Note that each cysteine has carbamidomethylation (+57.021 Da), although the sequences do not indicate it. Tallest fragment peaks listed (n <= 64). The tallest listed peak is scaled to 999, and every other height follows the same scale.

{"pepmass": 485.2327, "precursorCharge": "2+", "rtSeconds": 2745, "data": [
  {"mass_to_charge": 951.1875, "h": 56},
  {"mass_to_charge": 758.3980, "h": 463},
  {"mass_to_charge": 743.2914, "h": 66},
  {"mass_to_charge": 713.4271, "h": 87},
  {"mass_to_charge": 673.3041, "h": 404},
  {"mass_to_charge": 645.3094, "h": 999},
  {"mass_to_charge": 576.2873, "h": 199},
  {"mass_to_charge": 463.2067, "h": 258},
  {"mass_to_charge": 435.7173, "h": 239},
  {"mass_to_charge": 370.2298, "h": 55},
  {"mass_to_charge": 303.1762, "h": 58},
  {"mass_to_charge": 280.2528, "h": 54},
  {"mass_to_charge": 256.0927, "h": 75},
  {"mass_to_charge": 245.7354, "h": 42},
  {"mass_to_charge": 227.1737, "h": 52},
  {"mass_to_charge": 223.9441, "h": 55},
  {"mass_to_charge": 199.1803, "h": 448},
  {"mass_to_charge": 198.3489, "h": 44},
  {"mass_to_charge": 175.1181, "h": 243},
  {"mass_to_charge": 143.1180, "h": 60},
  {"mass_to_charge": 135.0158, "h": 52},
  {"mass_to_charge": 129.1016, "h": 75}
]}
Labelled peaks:
175.12	y1 +R
303.18	y2 +Q
463.21	y3 +C
576.29	y4 +L
743.29	y5 +S[+79.9663]
227.17	b2 +LI
645.31	y5-H3PO4
758.40	y6-H3PO4
199.18	a2
Best candidate: LIS[+79.9663]LCQR
Probability correct: 0.99
Competing matches: none found
Bond coverage: 5 of 6
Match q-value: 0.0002
From protein: Death-associated protein kinase 1 (DAPK1, P53355)
Protein positions: 311-317
Protein's organism: Homo sapiens
Residues the ladder does not order: none

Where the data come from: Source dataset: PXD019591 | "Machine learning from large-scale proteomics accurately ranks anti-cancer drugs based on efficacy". Material from Homo sapiens was analysed. Protein cleavage by trypsin. The mass spectrometer used was Q Exactive Plus, with HCD as the fragmentation method.